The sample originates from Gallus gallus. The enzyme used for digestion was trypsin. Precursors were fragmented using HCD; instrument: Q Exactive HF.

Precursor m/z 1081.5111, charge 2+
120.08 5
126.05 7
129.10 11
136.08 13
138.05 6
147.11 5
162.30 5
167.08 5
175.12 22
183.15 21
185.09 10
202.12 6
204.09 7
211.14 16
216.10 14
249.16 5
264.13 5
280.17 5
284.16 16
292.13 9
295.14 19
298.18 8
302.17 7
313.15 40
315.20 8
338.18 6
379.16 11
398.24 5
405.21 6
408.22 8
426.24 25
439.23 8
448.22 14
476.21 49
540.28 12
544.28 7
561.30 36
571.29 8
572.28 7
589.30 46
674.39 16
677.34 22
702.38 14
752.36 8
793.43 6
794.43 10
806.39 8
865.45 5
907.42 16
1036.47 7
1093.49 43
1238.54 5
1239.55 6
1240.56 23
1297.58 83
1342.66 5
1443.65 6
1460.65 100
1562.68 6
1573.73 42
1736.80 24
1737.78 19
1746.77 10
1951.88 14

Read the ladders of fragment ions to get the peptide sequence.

The precursor's neutral mass is 2161.008 Da, given m/z 1081.5111 and charge 2+.

Here is the y series, read from the C-terminus and starting from water plus a proton (19.018):
y1 175.12: +156.10 = R
y2 338.18: +163.06 = Y
y3 439.23: +101.05 = T
y4 540.28: +101.05 = T
y5 677.34: +137.06 = H
y6 806.39: +129.05 = E
y7 907.42: +101.03 = T
y8 1036.47: +129.05 = E
y9 1093.49: +57.02 = G
y10 1240.56: +147.07 = F
y11 1297.58: +57.02 = G
y12 1460.65: +163.07 = Y
y13 1573.73: +113.08 = L/I
y14 1736.80: +163.07 = Y
y16 1951.88: +215.08 = possibly N + T, or Q + S (order not shown)
Step from the final y ion to the whole peptide (MH+): 210.13 = possibly L/I + P (order not shown)

From the N-terminus, the b series, with one proton (1.007) as its origin:
b2 211.14: +210.13 = possibly L/I + P (order not shown)
b3 298.18: +87.04 = S
b4 426.24: +128.06 = Q
b5 589.30: +163.06 = Y
b6 702.38: +113.08 = L/I
b7 865.45: +163.07 = Y

From these steps alone: <210.13>SQYLYGFGETEHTTYR. Any L could be I.

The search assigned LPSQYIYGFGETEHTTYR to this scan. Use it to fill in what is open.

210.13: LP, 210.137 by calculation
The peptide's calculated mass is 2161.012 Da.

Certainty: almost certain, 99%
Peak labels:
* 175.12 = y1
* 338.18 = y2
* 439.23 = y3
* 540.28 = y4
* 677.34 = y5
* 806.39 = y6
* 907.42 = y7
* 1036.47 = y8
* 1093.49 = y9
* 1240.56 = y10
* 1297.58 = y11
* 1460.65 = y12
* 1573.73 = y13
* 1736.80 = y14
* 1951.88 = y16
* 211.14 = b2
* 298.18 = b3
* 426.24 = b4
* 589.30 = b5
* 702.38 = b6
* 865.45 = b7
* 280.17 = b3-H2O
* 408.22 = b4-H2O
* 571.29 = b5-H2O
* 572.28 = b5-NH3
* 183.15 = a2
* 398.24 = a4
* 561.30 = a5
* 674.39 = a6
* 167.08 = internal PS-H2O
* 185.09 = internal PS
* 216.10 = internal SQ
* 264.13 = internal QY-CO
* 292.13 = internal QY
* 295.14 = internal PSQ-H2O
* 313.15 = internal PSQ
* 379.16 = internal SQY
* 405.21 = internal QYI
* 476.21 = internal PSQY
* 752.36 = internal PSQYIY
* 120.08 = immonium F
* 136.08 = immonium Y